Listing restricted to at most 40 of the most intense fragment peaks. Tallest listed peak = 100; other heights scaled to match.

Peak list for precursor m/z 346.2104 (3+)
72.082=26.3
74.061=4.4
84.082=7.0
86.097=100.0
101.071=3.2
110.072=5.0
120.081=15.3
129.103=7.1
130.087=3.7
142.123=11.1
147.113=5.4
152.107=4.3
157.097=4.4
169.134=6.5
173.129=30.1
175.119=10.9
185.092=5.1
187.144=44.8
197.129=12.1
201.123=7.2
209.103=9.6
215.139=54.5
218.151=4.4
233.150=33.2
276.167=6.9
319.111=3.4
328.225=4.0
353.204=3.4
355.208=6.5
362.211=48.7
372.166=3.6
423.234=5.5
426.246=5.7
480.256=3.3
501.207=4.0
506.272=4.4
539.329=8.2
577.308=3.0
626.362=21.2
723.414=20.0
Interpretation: LTVPSLAHAK
Probability: 0.99
Competing matches: none
Elemental formula: C47H81N13O13; Monoisotopic mass: 1035.6077 Da; Mass error: +1.6 ppm; Matched intensity: 74%; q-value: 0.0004; Neutral mass: 1035.609 Da
Annotated peaks: 147.113 y1, 74.061 y1^2, 218.151 y2, 355.208 y3, 426.246 y4, 539.329 y5, 626.362 y6, 723.414 y7, 362.211 y7^2, 215.139 b2, 129.103 y1-18, 130.087 y1-17, 201.123 y2-17, 353.204 y7-18^2, 197.129 b2-18, 187.144 a2, 157.097 int PS-28, 185.092 int PS, 209.103 int AH, 506.272 int PSLAH, 577.308 int PSLAHA, 72.082 immonium V, 84.082 immonium K-17, 86.097 immonium L/I, 110.072 immonium H

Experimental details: The digestion used trypsin. The fragmentation method was HCD, and the measurements were made on Q Exactive.